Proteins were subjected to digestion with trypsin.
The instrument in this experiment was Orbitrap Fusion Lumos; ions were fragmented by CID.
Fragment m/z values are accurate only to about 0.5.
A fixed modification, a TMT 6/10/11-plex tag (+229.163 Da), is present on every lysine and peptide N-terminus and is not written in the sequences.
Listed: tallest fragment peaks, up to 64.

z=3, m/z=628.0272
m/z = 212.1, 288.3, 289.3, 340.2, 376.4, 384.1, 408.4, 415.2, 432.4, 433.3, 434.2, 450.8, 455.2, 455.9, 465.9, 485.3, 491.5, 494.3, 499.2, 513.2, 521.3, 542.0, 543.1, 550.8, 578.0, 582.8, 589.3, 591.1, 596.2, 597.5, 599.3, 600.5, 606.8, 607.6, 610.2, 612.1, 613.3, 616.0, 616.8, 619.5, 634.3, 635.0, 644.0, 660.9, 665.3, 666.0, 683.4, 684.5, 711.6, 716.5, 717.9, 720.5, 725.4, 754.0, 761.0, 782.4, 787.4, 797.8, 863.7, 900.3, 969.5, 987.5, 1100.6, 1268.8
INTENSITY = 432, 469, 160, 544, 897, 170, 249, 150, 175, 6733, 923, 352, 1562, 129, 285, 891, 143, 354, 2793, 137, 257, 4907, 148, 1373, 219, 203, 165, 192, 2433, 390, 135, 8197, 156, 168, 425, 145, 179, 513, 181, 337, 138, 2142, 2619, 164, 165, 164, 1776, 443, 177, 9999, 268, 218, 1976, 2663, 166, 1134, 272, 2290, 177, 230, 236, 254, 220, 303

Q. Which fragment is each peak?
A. 376.4 (y1 +K) | 433.3 (y2 +G) | 596.2 (y3 +Y) | 683.4 (y4 +S) | 782.4 (y5 +V) | 787.4 (b6) | 450.8 (b7++ +I) | 987.5 (b8 +S) | 494.3 (b8++) | 1100.6 (b9 +I) | 550.8 (b9++) | 600.5 (b10++ +V) | 644.0 (b11++ +S) | 725.4 (b12++ +Y) | 754.0 (b13++ +G) | 455.2 (b3-H2O) | 969.5 (b8-H2O) | 485.3 (b8-H2O++) | 542.0 (b9-H2O++) | 635.0 (b11-H2O++) | 716.5 (b12-H2O++) | 434.2 (y2 iso1) | 684.5 (y4 iso1)

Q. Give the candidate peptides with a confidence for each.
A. GVSADQISIVSYGK
Estimated probability: 0.99

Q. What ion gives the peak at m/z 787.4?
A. Identity of m/z 787.4: b6 - the first 6 residues (GVSADQ), charge 1+.